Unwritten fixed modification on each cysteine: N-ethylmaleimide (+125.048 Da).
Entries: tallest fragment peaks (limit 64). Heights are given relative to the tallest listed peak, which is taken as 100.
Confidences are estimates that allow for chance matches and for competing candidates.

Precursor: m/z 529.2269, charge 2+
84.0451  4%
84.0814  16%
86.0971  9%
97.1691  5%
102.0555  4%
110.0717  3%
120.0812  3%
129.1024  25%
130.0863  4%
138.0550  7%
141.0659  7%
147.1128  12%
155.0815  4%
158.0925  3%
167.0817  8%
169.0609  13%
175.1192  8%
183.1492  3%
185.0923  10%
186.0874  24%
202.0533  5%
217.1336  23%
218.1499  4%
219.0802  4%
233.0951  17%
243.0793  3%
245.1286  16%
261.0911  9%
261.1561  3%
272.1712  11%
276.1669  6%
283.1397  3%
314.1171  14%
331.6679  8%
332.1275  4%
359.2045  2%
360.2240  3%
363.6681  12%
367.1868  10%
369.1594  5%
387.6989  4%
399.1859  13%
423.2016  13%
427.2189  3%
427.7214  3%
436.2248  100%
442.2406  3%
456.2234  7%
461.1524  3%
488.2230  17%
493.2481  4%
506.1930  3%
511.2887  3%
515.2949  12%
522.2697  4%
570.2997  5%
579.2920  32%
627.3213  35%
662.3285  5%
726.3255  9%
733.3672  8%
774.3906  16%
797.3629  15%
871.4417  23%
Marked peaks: 579.2920 y_5, 233.0951 a_2, 797.3629 y_7, 314.1171 b_3-H2O, 399.1859 y_7²⁺, 423.2016 y_3, 363.6681 y_6²⁺, 515.2949 y_5-CH4SO, 367.1868 y_7-CH4SO²⁺, 726.3255 y_6, 261.0911 b_2, 733.3672 y_7-CH4SO, 175.1192 y_1, 331.6679 y_6-CH4SO²⁺, 276.1669 y_2, 662.3285 y_6-CH4SO, 522.2697 y_4, 84.0451 imm(E-H2O), 102.0555 a_1, 332.1275 b_3, 243.0793 b_2-H2O, 461.1524 b_4-H2O, 158.0925 y_1-NH3, 359.2045 y_3-CH4SO
Ranked matches:
1) EMAM(ox)GVM(ox)TR [0.99]
Formula: C40H72N12O15S3
Cleavages seen: 7 of 8
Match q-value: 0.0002
From protein: V-type proton ATPase subunit a (Vha100-1, Q9XZ10)
Position in protein: 281-289
Neutral mass: 1056.439 Da
Order not shown by the fragments: E1-M2

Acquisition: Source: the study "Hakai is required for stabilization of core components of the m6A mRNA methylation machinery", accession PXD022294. organism=Drosophila melanogaster. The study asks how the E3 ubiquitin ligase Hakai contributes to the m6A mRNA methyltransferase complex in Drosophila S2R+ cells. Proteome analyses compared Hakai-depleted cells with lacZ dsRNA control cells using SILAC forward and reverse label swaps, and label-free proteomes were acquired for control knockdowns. The sample: strain: S2R+; material: cells; genotype: control knockdown (lacZ dsRNA). Proteins were cut into peptides with trypsin. Setup: Q Exactive Plus, HCD.